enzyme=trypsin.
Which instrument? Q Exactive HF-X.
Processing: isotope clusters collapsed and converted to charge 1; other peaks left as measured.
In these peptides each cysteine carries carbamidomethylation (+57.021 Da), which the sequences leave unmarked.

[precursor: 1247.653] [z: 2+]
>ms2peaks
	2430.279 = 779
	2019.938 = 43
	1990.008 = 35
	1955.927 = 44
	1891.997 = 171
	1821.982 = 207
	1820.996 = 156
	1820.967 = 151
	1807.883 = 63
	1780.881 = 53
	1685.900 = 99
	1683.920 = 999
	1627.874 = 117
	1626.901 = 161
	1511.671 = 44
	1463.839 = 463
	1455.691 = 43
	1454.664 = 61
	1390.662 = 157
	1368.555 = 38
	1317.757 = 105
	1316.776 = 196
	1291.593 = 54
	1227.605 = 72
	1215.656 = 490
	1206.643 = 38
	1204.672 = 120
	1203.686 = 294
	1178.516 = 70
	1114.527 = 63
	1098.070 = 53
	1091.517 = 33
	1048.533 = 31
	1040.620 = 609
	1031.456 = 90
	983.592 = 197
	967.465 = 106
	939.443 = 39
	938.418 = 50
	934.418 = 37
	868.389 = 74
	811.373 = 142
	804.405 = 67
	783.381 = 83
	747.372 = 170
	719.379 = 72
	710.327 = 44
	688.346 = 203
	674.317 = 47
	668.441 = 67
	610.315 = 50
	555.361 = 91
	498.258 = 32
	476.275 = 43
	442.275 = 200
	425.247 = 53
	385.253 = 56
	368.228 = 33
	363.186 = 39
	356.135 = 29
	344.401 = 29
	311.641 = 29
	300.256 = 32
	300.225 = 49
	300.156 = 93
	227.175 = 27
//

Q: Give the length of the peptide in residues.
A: Residues: 23.

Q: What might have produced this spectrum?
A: GLEVGM(ox)AHGYFLYGPFALLGPLR
Estimated confidence: secure, 99%
Close rivals: none

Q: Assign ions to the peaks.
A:
227.175: internal-LL
300.156: b3
356.135: internal-M(ox)AH
368.228: y3-NH3
385.253: y3
425.247: y4-NH3
442.275: y4
555.361: y5
610.315: b7-CH4SO
668.441: y6
674.317: b7
747.372: b8-CH4SO
783.381: a8
811.373: b8
868.389: b9
983.592: y9
1031.456: b10
1040.620: y10
1048.533: y19^2
1098.070: y20^2
1114.527: b11-CH4SO
1178.516: b11
1203.686: y11
1227.605: b12-CH4SO
1291.593: b12
1316.776: y12
1454.664: b13
1463.839: y13
1511.671: b14
1626.901: y14
1683.920: y15
1820.996: y16
1891.997: y17